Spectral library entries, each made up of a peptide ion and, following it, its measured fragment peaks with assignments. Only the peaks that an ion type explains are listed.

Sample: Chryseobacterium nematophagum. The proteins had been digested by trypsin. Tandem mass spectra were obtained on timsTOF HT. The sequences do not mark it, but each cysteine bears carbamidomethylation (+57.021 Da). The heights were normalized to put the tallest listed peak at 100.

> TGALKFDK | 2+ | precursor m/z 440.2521
242.185	2	int(LK)
262.142	6	y2
263.103	2	int(FD)
389.253	3	int(LKF)
391.199	14	y3-H2O
409.209	55	y3
460.295	4	int(ALKF)
471.297	2	b5
504.284	12	int(LKFD)
520.276	2	y4-NH3
537.305	55	y4
618.364	6	b6
632.377	14	y5-H2O
650.390	49	y5
703.416	4	y6-H2O
715.386	2	b7-H2O
721.426	86	y6
733.391	21	b7
760.439	7	y7-H2O
778.450	100	y7
879.498	27	parent
Match confidence: 99%

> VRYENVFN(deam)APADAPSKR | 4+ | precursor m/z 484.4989
239.151	4	b2-NH3
284.124	8	int(N(deam)AP)
355.163	6	int(N(deam)APA)
390.249	6	y3
470.270	1	y4-NH3
487.300	26	y4
505.749	2	y10-NH3++
514.259	4	y10++
520.290	3	a4
540.330	4	y5-H2O
541.318	3	y5-NH3
548.285	30	b4
558.339	33	y5
578.796	5	y11-H2O++
587.795	4	y11++
634.331	9	a5
644.326	2	b5-H2O
645.305	4	b5-NH3
655.354	2	y6-H2O
662.326	100	b5
673.363	42	y6
727.367	2	y7-NH3
733.402	42	a6
744.363	8	b6-NH3
744.400	61	y7
761.396	38	b6
823.445	5	y8-H2O
841.456	94	y8
912.484	6	y9
1023.488	2	b8
Match confidence: 99%